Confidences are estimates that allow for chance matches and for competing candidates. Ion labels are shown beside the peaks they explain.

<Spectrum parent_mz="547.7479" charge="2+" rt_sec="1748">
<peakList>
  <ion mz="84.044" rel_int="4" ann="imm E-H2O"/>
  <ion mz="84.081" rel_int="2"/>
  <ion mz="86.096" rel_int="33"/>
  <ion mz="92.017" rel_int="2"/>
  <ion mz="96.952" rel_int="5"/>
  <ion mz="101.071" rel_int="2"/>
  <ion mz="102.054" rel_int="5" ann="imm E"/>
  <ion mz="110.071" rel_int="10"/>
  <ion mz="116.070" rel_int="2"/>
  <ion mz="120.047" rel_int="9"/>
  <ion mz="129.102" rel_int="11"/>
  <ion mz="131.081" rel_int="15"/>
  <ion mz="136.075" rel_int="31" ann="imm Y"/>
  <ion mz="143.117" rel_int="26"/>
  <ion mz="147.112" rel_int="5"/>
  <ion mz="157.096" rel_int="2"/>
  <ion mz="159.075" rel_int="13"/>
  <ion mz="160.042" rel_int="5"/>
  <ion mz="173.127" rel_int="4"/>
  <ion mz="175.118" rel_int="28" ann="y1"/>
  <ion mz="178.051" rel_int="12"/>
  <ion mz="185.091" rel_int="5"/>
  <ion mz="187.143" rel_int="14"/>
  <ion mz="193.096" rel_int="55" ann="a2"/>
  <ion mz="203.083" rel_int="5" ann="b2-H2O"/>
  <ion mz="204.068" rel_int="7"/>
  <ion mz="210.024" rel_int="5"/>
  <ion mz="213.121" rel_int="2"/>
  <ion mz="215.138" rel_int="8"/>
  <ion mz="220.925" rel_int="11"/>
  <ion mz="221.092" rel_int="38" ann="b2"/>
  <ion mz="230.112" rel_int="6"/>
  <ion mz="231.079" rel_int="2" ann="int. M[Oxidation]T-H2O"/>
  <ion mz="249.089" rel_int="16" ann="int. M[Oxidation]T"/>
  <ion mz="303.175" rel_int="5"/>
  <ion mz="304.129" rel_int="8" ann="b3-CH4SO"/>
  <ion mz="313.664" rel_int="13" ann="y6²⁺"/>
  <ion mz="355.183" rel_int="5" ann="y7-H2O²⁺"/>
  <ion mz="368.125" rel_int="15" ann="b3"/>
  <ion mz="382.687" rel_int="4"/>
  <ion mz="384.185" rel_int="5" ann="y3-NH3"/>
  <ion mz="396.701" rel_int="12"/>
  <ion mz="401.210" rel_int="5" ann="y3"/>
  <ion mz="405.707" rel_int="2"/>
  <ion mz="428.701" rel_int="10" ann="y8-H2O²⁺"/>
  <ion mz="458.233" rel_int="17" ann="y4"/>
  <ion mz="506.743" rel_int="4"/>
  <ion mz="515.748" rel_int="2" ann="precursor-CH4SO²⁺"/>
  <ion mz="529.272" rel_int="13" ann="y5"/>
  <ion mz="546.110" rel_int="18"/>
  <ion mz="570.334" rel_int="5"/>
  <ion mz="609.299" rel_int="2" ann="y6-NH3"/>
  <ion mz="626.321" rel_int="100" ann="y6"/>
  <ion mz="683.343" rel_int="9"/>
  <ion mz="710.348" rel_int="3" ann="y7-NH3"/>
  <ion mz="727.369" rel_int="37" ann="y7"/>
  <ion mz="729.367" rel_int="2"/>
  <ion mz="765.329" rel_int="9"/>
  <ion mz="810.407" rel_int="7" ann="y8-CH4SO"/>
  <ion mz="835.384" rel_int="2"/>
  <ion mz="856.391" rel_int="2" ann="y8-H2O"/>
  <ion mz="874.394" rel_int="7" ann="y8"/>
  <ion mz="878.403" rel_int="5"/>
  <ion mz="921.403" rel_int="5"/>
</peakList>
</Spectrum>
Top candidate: GYM[Oxidation]TPAGPER (near certain)
Monoisotopic mass: 1093.4862 Da
Precursor mass error: -4.6 ppm
Bonds covered: 7 of 9
Observed mass: 1093.481 Da
Order not fixed by the main ion series: G1-Y2, P8-E9

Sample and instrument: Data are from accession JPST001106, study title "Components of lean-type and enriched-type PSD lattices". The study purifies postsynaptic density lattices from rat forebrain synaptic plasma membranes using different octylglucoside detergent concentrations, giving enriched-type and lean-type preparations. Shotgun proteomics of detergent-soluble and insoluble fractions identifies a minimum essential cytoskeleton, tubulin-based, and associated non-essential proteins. Recorded for this sample: organism: Rattus norvegicus. Cleaved with trypsin. Acquisition details: instrument Q Exactive, fragmentation HCD.